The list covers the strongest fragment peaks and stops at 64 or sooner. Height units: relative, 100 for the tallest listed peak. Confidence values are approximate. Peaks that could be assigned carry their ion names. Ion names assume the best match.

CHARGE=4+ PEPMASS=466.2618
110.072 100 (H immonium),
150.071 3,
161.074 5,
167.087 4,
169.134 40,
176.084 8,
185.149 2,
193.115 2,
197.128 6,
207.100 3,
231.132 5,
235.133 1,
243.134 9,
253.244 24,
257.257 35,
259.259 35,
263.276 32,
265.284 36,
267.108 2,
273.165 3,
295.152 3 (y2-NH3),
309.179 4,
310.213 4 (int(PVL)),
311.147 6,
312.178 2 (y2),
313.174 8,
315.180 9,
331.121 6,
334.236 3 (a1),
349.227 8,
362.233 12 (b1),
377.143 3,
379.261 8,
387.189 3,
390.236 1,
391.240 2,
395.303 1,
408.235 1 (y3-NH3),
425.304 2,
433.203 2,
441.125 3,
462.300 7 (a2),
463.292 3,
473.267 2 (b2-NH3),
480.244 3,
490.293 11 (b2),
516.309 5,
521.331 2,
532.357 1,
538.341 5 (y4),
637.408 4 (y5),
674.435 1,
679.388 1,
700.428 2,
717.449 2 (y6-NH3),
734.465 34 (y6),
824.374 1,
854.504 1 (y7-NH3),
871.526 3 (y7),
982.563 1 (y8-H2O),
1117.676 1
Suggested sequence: [TMTpro]-GQMGALEHPVLIHR
Confidence: almost certain
Mods: a TMTpro tag on the N-terminus | Chemical formula: C76[13C]7H137N23[15N]2O21S | Theoretical neutral mass: 1861.0317 Da | Share of listed intensity explained: 36% | Bond coverage: 7 of 13

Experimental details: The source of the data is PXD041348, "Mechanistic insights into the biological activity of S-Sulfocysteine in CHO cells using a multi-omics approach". Sample source (organism): Cricetulus griseus. Recorded for this sample: run type: fraction series; strain: CHO-K1 GS; material: cells; extract: tryptic peptides, high pH reversed-phase fraction; fraction: fraction 3. Proteolysis was carried out with trypsin. The peptides were measured on timsTOF Pro.